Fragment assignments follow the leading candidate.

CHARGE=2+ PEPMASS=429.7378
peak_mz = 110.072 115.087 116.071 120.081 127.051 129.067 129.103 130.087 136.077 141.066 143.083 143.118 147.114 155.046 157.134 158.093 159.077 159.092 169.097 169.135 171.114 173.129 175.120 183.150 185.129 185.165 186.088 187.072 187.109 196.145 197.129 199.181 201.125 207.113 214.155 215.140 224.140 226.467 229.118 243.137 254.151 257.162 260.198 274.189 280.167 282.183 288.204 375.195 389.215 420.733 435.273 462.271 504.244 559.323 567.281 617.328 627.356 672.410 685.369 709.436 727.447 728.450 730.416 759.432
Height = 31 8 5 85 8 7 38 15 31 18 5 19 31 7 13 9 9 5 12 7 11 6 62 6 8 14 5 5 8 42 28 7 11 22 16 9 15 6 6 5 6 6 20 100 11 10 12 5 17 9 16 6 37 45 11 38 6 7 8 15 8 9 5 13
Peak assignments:
m/z 175.120: y1
m/z 274.189: y2
m/z 389.215: y3
m/z 504.244: y4
m/z 617.328: y5
m/z 730.416: y6
m/z 158.093: y1-NH3
m/z 257.162: y2-NH3
m/z 224.140: b2-H2O
m/z 567.281: b5-H2O
m/z 214.155: a2
m/z 420.733: prec-H2O 2+
Top hit: QLIDDVR - firm
Mods: none
Monoisotopic mass: 857.4607 Da
Mass error: +0.4 ppm
Matched intensity: 30%
Backbone bonds with an ion: 6 of 6
Measured neutral mass: 857.461 Da
Residues whose order the peaks leave open: none

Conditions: The digesting enzyme was trypsin. Spectra were acquired by HCD fragmentation.